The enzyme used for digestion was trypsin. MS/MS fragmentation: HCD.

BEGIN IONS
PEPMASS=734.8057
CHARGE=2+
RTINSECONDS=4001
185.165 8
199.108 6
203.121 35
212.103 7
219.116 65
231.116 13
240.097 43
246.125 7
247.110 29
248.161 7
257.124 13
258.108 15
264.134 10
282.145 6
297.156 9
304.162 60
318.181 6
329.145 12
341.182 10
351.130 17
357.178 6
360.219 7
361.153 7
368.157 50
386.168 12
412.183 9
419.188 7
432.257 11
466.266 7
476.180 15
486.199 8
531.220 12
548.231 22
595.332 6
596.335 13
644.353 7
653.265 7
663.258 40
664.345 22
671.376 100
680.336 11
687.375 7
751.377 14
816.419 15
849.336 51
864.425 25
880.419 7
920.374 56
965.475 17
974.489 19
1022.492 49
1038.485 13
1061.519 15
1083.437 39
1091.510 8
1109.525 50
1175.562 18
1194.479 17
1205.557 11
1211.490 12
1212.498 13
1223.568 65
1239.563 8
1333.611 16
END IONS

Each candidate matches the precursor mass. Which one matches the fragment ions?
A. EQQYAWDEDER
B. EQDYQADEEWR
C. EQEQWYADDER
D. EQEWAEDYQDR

Answer: A
b and y ions that find a matching peak: 10 for A, 2 for B, 4 for C and 2 for D.

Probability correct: 99%
Fragment matches: b2-H2O+ at 240.10; b2+ at 258.11; y2+ at 304.16; b3-H2O+ at 368.16; b3+ at 386.17; y3+ at 419.19; b4-H2O+ at 531.22; y4+ at 548.23; y5+ at 663.26; y6+ at 849.34; y7+ at 920.37; y8+ at 1083.44; y9-NH3+ at 1194.48; y9+ at 1211.49; y9+ M+1 at 1212.50
Likely co-fragmented peptide: M[+15.9949]VNSGTEATMSAVR (2+), giving b2+ at 247.11; b3+ at 361.15; y4+ at 432.26; y6+ at 664.35; y8+ at 864.43; y9+ at 965.48; y10+ at 1022.49; y11+ at 1109.53; y12+ at 1223.57